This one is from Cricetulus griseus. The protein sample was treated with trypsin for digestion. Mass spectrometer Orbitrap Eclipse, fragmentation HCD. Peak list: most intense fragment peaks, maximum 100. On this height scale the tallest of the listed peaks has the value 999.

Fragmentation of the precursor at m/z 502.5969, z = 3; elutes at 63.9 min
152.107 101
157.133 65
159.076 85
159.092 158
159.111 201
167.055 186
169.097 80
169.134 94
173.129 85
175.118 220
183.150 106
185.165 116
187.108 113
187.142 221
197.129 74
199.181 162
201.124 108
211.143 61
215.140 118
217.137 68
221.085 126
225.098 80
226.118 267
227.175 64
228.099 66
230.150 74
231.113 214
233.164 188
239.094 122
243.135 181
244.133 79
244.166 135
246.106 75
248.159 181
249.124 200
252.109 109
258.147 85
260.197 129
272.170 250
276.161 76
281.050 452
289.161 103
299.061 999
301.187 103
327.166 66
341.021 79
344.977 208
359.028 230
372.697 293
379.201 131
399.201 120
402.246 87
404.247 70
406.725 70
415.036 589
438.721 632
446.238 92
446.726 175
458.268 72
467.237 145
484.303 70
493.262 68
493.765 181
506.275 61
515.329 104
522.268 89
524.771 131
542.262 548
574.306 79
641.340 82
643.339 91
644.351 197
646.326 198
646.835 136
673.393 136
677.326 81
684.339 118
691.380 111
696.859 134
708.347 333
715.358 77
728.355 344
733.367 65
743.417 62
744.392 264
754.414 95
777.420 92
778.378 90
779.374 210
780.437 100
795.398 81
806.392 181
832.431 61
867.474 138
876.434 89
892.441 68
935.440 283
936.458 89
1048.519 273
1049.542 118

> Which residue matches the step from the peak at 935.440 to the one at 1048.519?
The gap comes to 113.079. The residue that fits is leucine or isoleucine (L/I), residue mass 113.084.

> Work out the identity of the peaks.
935.440 = y7, 1048.519 = y8, 187.142 = a2, 646.326 = y11^2, 806.392 = y6, 159.092 = W immonium, 244.166 = a3, 696.859 = y12^2, 524.771 = y8^2, 215.140 = b2, 691.380 = y5, 258.147 = y2-18, 574.306 = y9^2, 276.161 = y2, 197.129 = b2-18, 458.268 = b5, 404.247 = y3

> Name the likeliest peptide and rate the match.
LTGSVLEDTWKEK (confidence 0.99)